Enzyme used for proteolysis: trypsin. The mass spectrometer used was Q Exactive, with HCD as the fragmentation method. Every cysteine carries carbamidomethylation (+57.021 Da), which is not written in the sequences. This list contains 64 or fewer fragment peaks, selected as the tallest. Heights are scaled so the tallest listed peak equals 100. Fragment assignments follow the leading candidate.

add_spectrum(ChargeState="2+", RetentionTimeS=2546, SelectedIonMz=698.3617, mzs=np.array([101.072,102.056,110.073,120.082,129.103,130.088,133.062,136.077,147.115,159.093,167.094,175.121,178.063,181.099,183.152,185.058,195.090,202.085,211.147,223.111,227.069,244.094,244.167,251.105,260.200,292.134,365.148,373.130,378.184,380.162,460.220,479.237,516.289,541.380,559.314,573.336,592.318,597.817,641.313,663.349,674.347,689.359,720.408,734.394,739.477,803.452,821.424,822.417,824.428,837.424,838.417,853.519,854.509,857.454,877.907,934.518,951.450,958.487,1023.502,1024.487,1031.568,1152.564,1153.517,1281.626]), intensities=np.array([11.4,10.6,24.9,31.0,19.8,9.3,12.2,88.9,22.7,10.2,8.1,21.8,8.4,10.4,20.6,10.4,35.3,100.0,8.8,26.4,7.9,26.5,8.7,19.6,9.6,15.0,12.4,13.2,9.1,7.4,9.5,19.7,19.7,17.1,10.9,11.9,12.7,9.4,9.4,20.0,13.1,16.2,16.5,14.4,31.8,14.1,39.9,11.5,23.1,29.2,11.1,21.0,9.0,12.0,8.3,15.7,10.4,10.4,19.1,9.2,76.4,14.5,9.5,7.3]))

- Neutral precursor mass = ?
  In daltons, 1394.709, from (m/z − 1.00728) × 2.

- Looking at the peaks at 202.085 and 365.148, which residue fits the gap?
  Observed 163.063, residue mass 163.063, matched to tyrosine (Y).

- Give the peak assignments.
  147.115 y1 +K
378.184 y3 +CA
479.237 y4 +T
592.318 y5 +L
663.349 y6 +A
734.394 y7 +A
821.424 y8 +S
934.518 y9 +L
1031.568 y10 +P
516.289 y10^2
597.817 y11^2 +Y
202.085 b2 +SN
365.148 b3 +Y
129.103 y1-H2O
130.088 y1-NH3
185.058 b2-NH3
689.359 prec-H2O^2
136.077 immonium Y

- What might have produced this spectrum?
  SNYPLSAALTCAK
Chance of being right: 0.99

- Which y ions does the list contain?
  y1, y3, y4, y5, y6, y7, y8, y9, y10 and y11.

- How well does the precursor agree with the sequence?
  The theoretical value, m/z 698.3505, yields a relative error of +16.1 ppm.

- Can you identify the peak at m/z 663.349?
  The identity of the m/z 663.349 peak is y6: the last 6 residues (ALTCAK), charge 1+.